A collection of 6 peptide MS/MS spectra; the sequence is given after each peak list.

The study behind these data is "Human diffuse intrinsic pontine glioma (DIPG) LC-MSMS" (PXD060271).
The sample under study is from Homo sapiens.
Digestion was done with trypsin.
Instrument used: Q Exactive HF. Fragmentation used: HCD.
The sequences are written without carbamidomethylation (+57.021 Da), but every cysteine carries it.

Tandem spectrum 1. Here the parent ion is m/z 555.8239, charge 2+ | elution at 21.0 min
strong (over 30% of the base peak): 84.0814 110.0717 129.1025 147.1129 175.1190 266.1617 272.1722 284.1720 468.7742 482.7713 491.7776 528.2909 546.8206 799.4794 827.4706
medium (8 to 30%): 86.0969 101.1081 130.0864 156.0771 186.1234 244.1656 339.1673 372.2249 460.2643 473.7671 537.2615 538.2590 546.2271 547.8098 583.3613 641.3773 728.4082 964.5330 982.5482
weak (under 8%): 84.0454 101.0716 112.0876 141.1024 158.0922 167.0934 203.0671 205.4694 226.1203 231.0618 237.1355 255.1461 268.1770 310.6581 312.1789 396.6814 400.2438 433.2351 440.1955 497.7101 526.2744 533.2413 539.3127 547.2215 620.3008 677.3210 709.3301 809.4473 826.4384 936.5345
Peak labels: 147.1129 y_1, 284.1720 y_2, 583.3613 y_5, 826.4384 y_7, 982.5482 y_8, 491.7776 y_8(2+), 528.2909 b_4, 641.3773 b_5, 728.4082 b_6, 827.4706 b_7, 964.5330 b_8, 482.7713 b_8(2+), 129.1025 y_1-H2O, 130.0864 y_1-NH3, 266.1617 y_2-H2O, 268.1770 b_2-NH3, 473.7671 b_8-H2O(2+), 101.1081 a_1, 799.4794 a_7, 936.5345 a_8, 546.8206 parent-H2O(2+), 237.1355 VH internal, 84.0454 Q-NH3 immonium, 84.0814 K-NH3 immonium, 86.0969 L/I immonium, 101.0716 Q immonium, 110.0717 H immonium, 112.0876 R-NH3 immonium
Proposed peptide: KRQDISVHK (99%)
Calculated mass: 1109.6305 Da
Intensity explained: 68%
Organism: Homo sapiens

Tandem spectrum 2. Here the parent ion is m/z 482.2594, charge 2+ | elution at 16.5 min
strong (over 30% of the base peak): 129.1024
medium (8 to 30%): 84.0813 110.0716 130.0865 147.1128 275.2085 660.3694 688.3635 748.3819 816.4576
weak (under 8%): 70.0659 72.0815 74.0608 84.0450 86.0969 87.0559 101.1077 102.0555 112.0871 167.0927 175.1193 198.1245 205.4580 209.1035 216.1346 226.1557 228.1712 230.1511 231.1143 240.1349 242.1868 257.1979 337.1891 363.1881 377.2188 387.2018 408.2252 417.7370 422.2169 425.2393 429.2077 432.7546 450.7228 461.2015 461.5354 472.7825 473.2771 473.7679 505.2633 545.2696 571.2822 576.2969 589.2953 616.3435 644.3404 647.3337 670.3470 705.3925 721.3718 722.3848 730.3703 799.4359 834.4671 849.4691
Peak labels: 147.1128 y_1, 363.1881 y_3, 505.2633 y_5, 576.2969 y_6, 647.3337 y_7, 748.3819 y_8, 216.1346 b_2, 688.3635 b_8, 129.1024 y_1-H2O, 130.0865 y_1-NH3, 730.3703 y_8-H2O, 198.1245 b_2-H2O, 670.3470 b_8-H2O, 660.3694 a_8, 74.0608 T immonium, 84.0450 E-H2O immonium, 84.0813 K-NH3 immonium, 101.1077 K immonium, 102.0555 E immonium
Proposed peptide: SKTAAAASEK (99%)
Calculated mass: 962.5033 Da
Intensity explained: 59%
Organism: Homo sapiens

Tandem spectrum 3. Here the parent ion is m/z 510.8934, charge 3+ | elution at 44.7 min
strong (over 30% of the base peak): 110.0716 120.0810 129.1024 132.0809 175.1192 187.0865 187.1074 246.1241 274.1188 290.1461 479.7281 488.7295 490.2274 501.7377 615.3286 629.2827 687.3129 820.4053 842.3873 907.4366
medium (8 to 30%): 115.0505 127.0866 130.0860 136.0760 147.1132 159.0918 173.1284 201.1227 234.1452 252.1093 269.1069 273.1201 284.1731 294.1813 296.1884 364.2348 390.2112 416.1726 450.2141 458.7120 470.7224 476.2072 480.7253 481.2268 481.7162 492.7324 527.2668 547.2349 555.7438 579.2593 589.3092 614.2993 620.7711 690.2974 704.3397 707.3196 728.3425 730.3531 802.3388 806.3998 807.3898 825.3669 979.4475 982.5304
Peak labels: 175.1192 y_1, 390.2112 y_3, 527.2668 y_4, 614.2993 y_5, 728.3425 y_6, 842.3873 y_7, 979.4475 y_8, 490.2274 y_8(2+), 555.7438 y_9(2+), 629.2827 y_10(2+), 274.1188 b_2, 825.3669 y_7-NH3, 481.2268 y_8-H2O(2+), 481.7162 y_8-NH3(2+), 547.2349 y_9-NH3(2+), 620.7711 y_10-NH3(2+), 246.1241 a_2, 416.1726 FMH internal, 110.0716 H immonium, 120.0810 F immonium, 159.0918 W immonium
Proposed peptide: SWFMHNNSHTNR (99%)
Calculated mass: 1529.6582 Da
Intensity explained: 40%
Organism: Homo sapiens

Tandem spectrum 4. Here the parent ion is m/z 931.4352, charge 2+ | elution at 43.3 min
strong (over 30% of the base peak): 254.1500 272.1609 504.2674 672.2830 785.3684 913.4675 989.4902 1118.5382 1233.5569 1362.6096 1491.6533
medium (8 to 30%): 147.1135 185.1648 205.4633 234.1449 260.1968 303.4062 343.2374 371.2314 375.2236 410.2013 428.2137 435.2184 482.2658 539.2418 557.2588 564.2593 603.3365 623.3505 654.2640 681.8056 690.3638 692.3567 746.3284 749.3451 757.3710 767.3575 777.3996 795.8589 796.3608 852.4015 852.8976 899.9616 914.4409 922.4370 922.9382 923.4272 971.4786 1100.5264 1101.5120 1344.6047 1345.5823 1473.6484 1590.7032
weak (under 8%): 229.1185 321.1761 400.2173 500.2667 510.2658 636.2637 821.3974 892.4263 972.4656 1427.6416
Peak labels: 147.1135 y_1, 234.1449 y_2, 321.1761 y_3, 435.2184 y_4, 564.2593 y_5, 692.3567 y_6, 821.3974 y_7, 892.4263 y_8, 989.4902 y_9, 1118.5382 y_10, 1233.5569 y_11, 1362.6096 y_12, 681.8056 y_12(2+), 1491.6533 y_13, 746.3284 y_13(2+), 1590.7032 y_14, 795.8589 y_14(2+), 852.4015 y_15(2+), 272.1609 b_3, 371.2314 b_4, 500.2667 b_5, 1427.6416 b_13, 971.4786 y_9-H2O, 972.4656 y_9-NH3, 1100.5264 y_10-H2O, 1101.5120 y_10-NH3, 1344.6047 y_12-H2O, 1345.5823 y_12-NH3, 1473.6484 y_13-H2O, 254.1500 b_3-H2O, 482.2658 b_5-H2O, 922.4370 parent-H2O(2+), 922.9382 parent-NH3(2+), 229.1185 VE internal, 796.3608 y_14(2+)+i, 852.8976 y_15(2+)+i
Proposed peptide: ASLVEEDEPAEKENSSK (99%)
Calculated mass: 1860.8589 Da
Intensity explained: 59%
Organism: Homo sapiens

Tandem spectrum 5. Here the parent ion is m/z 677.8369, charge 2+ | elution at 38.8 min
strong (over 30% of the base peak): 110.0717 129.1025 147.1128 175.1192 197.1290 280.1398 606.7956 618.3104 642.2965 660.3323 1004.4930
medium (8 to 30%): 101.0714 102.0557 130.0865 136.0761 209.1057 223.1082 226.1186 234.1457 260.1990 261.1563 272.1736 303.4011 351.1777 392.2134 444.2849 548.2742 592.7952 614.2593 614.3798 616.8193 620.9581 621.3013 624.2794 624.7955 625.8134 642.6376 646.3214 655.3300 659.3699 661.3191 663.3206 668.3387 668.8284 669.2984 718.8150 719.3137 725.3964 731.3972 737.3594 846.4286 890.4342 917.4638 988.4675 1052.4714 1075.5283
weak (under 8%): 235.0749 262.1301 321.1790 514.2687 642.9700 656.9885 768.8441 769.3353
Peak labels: 147.1128 y_1, 234.1457 y_2, 321.1790 y_3, 392.2134 y_4, 618.3104 y_6, 731.3972 y_7, 846.4286 y_8, 917.4638 y_9, 1004.4930 y_10, 1075.5283 y_11, 606.7956 y_12(2+), 280.1398 b_3, 351.1777 b_4, 624.2794 b_7, 737.3594 b_8, 129.1025 y_1-H2O, 130.0865 y_1-NH3, 262.1301 b_3-H2O, 668.8284 parent-H2O(2+), 102.0557 E immonium, 110.0717 H immonium
Proposed peptide: AAHASADLPEASSK (99%)
Calculated mass: 1353.6525 Da
Intensity explained: 45%
Organism: Homo sapiens

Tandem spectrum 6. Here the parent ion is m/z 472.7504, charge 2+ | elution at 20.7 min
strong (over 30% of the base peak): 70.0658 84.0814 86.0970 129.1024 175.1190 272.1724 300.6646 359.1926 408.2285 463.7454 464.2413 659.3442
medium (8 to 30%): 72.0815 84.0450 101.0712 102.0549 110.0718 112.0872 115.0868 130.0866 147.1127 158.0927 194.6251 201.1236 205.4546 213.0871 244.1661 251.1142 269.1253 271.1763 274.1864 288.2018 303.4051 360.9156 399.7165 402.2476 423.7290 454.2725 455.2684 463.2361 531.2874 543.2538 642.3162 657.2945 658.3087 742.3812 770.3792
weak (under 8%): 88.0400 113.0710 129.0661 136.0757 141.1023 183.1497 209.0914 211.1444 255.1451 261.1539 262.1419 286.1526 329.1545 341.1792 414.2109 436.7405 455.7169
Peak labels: 175.1190 y_1, 288.2018 y_2, 402.2476 y_3, 531.2874 y_4, 659.3442 y_5, 408.2285 y_6(2+), 286.1526 b_2, 414.2109 b_3, 543.2538 b_4, 657.2945 b_5, 329.1545 b_5(2+), 770.3792 b_6, 158.0927 y_1-NH3, 271.1763 y_2-NH3, 642.3162 y_5-NH3, 399.7165 y_6-NH3(2+), 269.1253 b_2-NH3, 102.0549 a_1, 742.3812 a_6, 463.7454 parent-H2O(2+), 464.2413 parent-NH3(2+), 84.0450 E-H2O immonium, 86.0970 L/I immonium, 101.0712 Q immonium, 112.0872 R-NH3 immonium
Proposed peptide: ERQENLR (99%)
Calculated mass: 943.4835 Da
Intensity explained: 51%
Organism: Homo sapiens